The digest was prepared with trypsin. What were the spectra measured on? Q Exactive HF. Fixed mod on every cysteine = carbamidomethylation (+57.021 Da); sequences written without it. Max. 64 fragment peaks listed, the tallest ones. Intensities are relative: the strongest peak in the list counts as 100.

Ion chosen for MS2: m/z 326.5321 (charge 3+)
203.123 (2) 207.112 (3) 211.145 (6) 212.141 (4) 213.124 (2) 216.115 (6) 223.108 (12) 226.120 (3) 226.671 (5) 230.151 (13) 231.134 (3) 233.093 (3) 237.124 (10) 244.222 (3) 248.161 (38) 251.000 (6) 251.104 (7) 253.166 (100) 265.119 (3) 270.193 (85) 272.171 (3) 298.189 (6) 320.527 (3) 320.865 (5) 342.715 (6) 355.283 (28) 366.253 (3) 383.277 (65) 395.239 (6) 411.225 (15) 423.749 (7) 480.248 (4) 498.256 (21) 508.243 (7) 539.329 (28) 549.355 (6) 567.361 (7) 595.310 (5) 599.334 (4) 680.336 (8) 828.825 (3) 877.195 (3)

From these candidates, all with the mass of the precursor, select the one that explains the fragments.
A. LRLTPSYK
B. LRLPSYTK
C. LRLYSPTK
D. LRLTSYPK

B, i.e. LRLPSYTK. The b and y ions that match come to 3 for A, 7 for B, 4 for C and 3 for D.

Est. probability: 0.99
Annotation: 253.17 b2-NH3, 270.19 b2, 383.28 b3, 248.16 y2, 355.28 a3, 498.26 y4, 411.23 y3, 230.15 y2-H2O, 223.11 internal SY-CO, 237.12 internal YT-CO, 251.10 internal SY, 423.75 y7-H2O^2, 567.36 b5, 549.36 b5-H2O, 211.15 internal LP, 595.31 y5, 480.25 y4-H2O, 320.53 precursor-H2O^3, 265.12 internal YT, 233.09 internal SY-H2O, 231.13 y2-NH3, 366.25 b3-NH3